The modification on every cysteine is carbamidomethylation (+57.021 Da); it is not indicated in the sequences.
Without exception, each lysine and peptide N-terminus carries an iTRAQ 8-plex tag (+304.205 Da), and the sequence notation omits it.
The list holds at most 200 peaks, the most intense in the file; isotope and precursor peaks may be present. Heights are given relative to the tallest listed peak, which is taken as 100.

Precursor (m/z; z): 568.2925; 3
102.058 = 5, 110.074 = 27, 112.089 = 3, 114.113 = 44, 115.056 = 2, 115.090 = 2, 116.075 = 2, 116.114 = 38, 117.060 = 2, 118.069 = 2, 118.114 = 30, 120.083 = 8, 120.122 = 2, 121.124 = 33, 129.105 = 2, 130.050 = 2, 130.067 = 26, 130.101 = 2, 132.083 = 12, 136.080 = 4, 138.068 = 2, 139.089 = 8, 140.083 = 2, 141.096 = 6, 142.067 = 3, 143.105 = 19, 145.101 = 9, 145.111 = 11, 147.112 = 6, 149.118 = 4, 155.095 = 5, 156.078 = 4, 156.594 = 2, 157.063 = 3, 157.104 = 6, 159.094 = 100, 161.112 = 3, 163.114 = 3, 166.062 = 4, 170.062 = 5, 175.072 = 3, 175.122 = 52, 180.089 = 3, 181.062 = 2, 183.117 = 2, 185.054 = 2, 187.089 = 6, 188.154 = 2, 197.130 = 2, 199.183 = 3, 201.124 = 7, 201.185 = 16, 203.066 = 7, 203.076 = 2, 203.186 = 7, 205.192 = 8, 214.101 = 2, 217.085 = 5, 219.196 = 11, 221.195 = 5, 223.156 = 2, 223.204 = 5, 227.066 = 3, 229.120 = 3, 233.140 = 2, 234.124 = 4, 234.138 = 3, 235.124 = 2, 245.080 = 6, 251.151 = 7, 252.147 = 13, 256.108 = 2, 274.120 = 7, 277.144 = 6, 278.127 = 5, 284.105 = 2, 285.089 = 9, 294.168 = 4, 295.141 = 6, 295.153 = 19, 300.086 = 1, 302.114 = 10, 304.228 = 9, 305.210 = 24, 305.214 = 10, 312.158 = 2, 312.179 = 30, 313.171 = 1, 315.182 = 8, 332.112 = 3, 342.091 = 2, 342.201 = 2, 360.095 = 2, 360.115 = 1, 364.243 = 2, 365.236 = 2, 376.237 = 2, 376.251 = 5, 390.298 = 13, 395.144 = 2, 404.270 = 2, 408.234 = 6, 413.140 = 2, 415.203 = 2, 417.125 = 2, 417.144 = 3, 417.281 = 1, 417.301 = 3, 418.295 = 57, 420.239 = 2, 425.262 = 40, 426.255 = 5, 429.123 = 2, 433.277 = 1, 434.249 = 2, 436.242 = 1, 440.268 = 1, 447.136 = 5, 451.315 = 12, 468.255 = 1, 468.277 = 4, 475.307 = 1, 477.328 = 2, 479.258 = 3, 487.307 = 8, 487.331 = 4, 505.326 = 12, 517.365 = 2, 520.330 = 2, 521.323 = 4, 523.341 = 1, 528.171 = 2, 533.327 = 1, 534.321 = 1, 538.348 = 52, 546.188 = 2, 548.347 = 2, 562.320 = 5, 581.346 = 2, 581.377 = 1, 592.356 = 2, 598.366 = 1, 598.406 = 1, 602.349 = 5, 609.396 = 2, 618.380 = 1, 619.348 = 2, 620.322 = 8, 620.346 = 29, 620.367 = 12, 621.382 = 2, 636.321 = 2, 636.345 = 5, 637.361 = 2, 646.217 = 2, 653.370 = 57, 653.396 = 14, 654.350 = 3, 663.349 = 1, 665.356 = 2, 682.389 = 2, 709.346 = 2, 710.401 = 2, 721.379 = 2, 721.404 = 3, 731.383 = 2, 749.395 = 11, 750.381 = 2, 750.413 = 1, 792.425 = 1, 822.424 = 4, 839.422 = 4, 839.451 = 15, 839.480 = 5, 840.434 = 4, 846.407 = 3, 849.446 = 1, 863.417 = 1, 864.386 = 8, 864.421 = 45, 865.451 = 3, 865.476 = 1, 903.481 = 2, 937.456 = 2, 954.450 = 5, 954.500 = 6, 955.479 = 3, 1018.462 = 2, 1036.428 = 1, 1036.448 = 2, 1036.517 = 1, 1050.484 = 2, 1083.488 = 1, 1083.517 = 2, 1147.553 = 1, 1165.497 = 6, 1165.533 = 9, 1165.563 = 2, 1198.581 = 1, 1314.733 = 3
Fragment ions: 175.12 is y1 +R, 312.18 is y2 +H, 156.59 is y2²⁺, 425.26 is y3 +I, 538.35 is y4 +I, 653.37 is y5 +D, 839.45 is y6 +W, 1083.52 is y8 +ED, 418.30 is b1 +I, 505.33 is b2 +S, 620.35 is b3 +D, 749.40 is b4 +E, 864.42 is b5 +D, 1050.48 is b6 +W, 1165.53 is b7 +D, 294.17 is y2-H2O, 295.15 is y2-NH3, 408.23 is y3-NH3, 520.33 is y4-H2O, 521.32 is y4-NH3, 636.35 is y5-NH3, 822.42 is y6-NH3, 937.46 is y7-NH3, 602.35 is b3-H2O, 731.38 is b4-H2O, 846.41 is b5-H2O, 390.30 is a1, 477.33 is a2, 592.36 is a3, 721.40 is a4, 175.07 is int SD-CO, 185.05 is int SD-H2O, 201.12 is int DI-CO, 203.07 is int SD, 223.16 is int IH-CO, 229.12 is int DI, 251.15 is int IH, 274.12 is int DW-CO, 302.11 is int DW, 342.20 is int DII, 447.14 is int SDED, 479.26 is int DIIH, 110.07 is H immonium, 159.09 is W immonium, 305.21 is tag ion, 114.11 is reporter, 116.11 is reporter, 118.11 is reporter, 120.12 is reporter
Call: ISDEDWDIIHR
Posterior probability: 99%
Modified residues: only the fixed ones; Chemical formula: C68[13C]7H115N20[15N]O24; Calculated monoisotopic mass: 1701.8629 Da; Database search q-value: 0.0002; From protein: Hydroxysteroid 17-beta dehydrogenase 4 (HSD17B4, A0ABI7YI61); Taxon: Felis catus

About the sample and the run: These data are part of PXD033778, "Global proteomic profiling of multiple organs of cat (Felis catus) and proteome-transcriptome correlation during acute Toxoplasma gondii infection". Species of origin: Felis catus. Sample conditions: time: 7 days post-infection. Protease: trypsin. Instrument: TripleTOF 5600.